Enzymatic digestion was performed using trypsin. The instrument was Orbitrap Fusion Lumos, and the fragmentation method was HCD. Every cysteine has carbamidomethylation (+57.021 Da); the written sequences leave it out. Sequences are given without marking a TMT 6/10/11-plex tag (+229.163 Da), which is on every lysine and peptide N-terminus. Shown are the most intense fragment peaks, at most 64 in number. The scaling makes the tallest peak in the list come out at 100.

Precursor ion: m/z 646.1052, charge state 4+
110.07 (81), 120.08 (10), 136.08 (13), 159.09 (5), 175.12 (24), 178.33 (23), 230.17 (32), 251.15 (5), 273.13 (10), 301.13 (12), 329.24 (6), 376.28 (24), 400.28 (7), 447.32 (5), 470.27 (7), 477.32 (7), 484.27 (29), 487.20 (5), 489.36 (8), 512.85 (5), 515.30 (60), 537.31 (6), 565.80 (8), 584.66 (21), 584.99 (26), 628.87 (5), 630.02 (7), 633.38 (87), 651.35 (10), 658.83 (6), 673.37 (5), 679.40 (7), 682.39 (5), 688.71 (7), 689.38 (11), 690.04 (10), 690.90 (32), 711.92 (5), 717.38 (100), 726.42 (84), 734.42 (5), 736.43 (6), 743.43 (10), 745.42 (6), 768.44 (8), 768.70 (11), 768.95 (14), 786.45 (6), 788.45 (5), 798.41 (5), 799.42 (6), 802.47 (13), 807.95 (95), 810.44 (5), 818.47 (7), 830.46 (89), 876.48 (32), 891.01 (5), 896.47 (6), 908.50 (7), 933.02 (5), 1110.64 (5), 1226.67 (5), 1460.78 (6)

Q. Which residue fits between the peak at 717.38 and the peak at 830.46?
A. The gap equals 113.08 and corresponds to leucine or isoleucine (L/I), which has a residue mass of 113.08.

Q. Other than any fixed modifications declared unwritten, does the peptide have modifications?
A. Yes, record deamidation on N10.

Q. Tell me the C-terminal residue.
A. That is arginine (R).

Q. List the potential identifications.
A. VADMALHYAN[Deamidated]KYNIMLVR
Estimated confidence: confident, 99%

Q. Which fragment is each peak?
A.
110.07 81 immonium H
120.08 10 ?
136.08 13 immonium Y
159.09 5 ?
175.12 24 y1
178.33 23 ?
230.17 32 tag ion
251.15 5 int(LH)
273.13 10 int(HY-CO)
301.13 12 int(HY)
329.24 6 b1
376.28 24 ?
400.28 7 ?
447.32 5 ?
470.27 7 ?
477.32 7 ?
484.27 29 b7(2+)
487.20 5 int(HYAN[Deamidated])
489.36 8 ?
512.85 5 ?
515.30 60 b3
537.31 6 ?
565.80 8 b8(2+)
584.66 21 y12(3+)
584.99 26 y12(3+) 13C
628.87 5 ?
630.02 7 ?
633.38 87 y8(2+)
651.35 10 ?
658.83 6 b10(2+)
673.37 5 ?
679.40 7 ?
682.39 5 y9-NH3(2+)
688.71 7 b14(3+)
689.38 11 ?
690.04 10 ?
690.90 32 y9(2+)
711.92 5 ?
717.38 100 b5
726.42 84 y10(2+)
734.42 5 ?
736.43 6 ?
743.43 10 ?
745.42 6 ?
768.44 8 ?
768.70 11 ?
768.95 14 ?
786.45 6 ?
788.45 5 ?
798.41 5 ?
799.42 6 ?
802.47 13 a6
807.95 95 y11(2+)
810.44 5 ?
818.47 7 ?
830.46 89 b6
876.48 32 y12(2+)
891.01 5 ?
896.47 6 ?
908.50 7 y7
933.02 5 y13(2+)
1110.64 5 ?
1226.67 5 ?
1460.78 6 ?

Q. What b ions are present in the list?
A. b1, b3, b5, b6, b7, b8, b10 and b14.

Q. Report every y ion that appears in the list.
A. y1, y7, y8, y9, y10, y11, y12 and y13.

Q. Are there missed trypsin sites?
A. 1, namely after K11.